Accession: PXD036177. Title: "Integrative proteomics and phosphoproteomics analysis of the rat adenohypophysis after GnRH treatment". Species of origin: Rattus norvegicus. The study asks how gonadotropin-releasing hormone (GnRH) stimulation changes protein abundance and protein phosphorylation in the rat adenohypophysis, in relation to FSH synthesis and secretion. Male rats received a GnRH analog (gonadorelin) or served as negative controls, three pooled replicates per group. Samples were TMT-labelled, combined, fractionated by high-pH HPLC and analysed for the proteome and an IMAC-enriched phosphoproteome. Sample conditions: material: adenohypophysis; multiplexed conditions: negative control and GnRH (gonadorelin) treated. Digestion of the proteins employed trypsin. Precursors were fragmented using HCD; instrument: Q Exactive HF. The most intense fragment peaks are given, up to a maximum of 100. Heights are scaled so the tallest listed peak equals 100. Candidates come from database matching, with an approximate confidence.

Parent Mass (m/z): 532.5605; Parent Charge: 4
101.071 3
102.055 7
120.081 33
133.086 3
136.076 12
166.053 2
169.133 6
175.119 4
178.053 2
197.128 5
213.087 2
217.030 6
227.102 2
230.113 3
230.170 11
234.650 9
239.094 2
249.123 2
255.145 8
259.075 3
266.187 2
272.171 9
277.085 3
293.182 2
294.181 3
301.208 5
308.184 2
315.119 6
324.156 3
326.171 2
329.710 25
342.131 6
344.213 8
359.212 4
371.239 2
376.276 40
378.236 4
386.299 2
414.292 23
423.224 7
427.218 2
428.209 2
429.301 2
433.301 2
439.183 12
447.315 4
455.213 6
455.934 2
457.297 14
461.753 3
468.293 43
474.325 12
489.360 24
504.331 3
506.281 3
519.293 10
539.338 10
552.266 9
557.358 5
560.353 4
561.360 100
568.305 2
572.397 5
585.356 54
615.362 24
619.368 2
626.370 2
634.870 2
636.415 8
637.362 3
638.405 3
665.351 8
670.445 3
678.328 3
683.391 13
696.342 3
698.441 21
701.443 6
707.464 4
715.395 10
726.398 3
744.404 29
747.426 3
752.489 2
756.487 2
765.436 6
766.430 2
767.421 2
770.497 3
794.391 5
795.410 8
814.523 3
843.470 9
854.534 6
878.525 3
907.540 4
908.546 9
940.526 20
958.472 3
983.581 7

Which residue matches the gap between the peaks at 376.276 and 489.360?
The gap equals 113.084 and corresponds to leucine or isoleucine (L/I), which has a residue mass of 113.084.

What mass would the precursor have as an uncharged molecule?
In daltons, 2126.213, from (m/z − 1.00728) × 4.

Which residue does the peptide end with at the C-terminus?
Lysine (K)

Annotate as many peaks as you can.
376.276: y1 | 489.360: y2 | 765.436: y4 | 878.525: y5 | 715.395: y10++ | 344.213: b1 | 457.297: b2 | 585.356: b3 | 698.441: b4 | 572.397: y3-CH4SO | 619.368: y3-NH3 | 701.443: y4-CH4SO | 747.426: y4-H2O | 814.523: y5-CH4SO | 683.391: y10-CH4SO++ | 429.301: a2 | 557.358: a3 | 670.445: a4 | 324.156: int. PPE | 342.131: int. PED | 439.183: int. PPED | 455.213: int. PEDL | 552.266: int. PPEDL | 665.351: int. PPEDLI | 101.071: immonium Q | 102.055: immonium E | 230.170: cleaved tag

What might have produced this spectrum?
[TMT6plex]-NLQIPPEDLIEM[Oxidation]LK[TMT6plex]
Chance of being right: 99%

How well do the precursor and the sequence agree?
A theoretical m/z of 532.5588 puts the error at +3.1 ppm.

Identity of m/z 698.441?
The identity of the m/z 698.441 peak is b4: the first 4 residues (NLQI), charge 1+.

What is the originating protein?
Secretogranin-2 (Scg2, P10362), residues 359 to 372.

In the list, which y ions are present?
y1, y2, y4, y5 and y10.